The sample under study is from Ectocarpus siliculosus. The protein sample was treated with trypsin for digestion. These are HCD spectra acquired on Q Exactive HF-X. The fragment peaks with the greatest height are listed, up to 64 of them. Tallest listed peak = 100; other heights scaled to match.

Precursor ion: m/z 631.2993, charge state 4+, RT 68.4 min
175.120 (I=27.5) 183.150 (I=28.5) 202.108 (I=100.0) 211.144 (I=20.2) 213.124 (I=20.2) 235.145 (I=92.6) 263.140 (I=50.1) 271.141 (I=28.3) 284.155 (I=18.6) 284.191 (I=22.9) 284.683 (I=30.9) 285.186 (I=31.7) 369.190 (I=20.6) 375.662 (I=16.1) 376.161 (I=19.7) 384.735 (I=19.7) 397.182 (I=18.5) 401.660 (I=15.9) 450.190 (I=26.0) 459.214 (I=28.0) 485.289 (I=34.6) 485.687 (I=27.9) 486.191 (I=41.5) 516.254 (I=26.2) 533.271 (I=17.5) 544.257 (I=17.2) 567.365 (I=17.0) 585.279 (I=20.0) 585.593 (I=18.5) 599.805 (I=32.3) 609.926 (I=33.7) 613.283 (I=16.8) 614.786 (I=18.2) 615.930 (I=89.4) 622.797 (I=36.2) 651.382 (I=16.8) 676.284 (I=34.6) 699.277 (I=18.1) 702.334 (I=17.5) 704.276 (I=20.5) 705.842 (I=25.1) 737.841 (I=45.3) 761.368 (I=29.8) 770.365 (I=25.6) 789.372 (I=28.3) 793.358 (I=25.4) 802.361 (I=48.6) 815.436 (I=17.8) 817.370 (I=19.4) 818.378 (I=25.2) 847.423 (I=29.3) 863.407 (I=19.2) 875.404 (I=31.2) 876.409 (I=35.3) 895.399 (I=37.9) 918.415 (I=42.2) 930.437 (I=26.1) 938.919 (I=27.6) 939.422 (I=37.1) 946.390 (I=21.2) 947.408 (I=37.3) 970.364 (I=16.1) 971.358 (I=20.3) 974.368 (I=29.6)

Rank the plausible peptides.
{"VYVGNLSWETEWQDLKDHM[Oxidation]R": "99%"}

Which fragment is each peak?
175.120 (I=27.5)[y1] 183.150 (I=28.5)[unassigned] 202.108 (I=100.0)[unassigned] 211.144 (I=20.2)[unassigned] 213.124 (I=20.2)[unassigned] 235.145 (I=92.6)[a2] 263.140 (I=50.1)[b2] 271.141 (I=28.3)[internal VGN] 284.155 (I=18.6)[unassigned] 284.191 (I=22.9)[unassigned] 284.683 (I=30.9)[unassigned] 285.186 (I=31.7)[unassigned] 369.190 (I=20.6)[unassigned] 375.662 (I=16.1)[unassigned] 376.161 (I=19.7)[unassigned] 384.735 (I=19.7)[unassigned] 397.182 (I=18.5)[unassigned] 401.660 (I=15.9)[unassigned] 450.190 (I=26.0)[unassigned] 459.214 (I=28.0)[y3] 485.289 (I=34.6)[unassigned] 485.687 (I=27.9)[unassigned] 486.191 (I=41.5)[unassigned] 516.254 (I=26.2)[unassigned] 533.271 (I=17.5)[b5] 544.257 (I=17.2)[unassigned] 567.365 (I=17.0)[unassigned] 585.279 (I=20.0)[unassigned] 585.593 (I=18.5)[unassigned] 599.805 (I=32.3)[unassigned] 609.926 (I=33.7)[unassigned] 613.283 (I=16.8)[unassigned] 614.786 (I=18.2)[unassigned] 615.930 (I=89.4)[unassigned] 622.797 (I=36.2)[y9++] 651.382 (I=16.8)[unassigned] 676.284 (I=34.6)[unassigned] 699.277 (I=18.1)[unassigned] 702.334 (I=17.5)[y5] 704.276 (I=20.5)[unassigned] 705.842 (I=25.1)[y11-CH4SO++] 737.841 (I=45.3)[y11++] 761.368 (I=29.8)[unassigned] 770.365 (I=25.6)[y12-CH4SO++] 789.372 (I=28.3)[unassigned] 793.358 (I=25.4)[y12-H2O++] 802.361 (I=48.6)[y12++] 815.436 (I=17.8)[unassigned] 817.370 (I=19.4)[unassigned] 818.378 (I=25.2)[unassigned] 847.423 (I=29.3)[unassigned] 863.407 (I=19.2)[y13-CH4SO++] 875.404 (I=31.2)[unassigned] 876.409 (I=35.3)[unassigned] 895.399 (I=37.9)[y13++] 918.415 (I=42.2)[unassigned] 930.437 (I=26.1)[y7] 938.919 (I=27.6)[y14++] 939.422 (I=37.1)[y14++ 13C] 946.390 (I=21.2)[unassigned] 947.408 (I=37.3)[unassigned] 970.364 (I=16.1)[unassigned] 971.358 (I=20.3)[unassigned] 974.368 (I=29.6)[unassigned]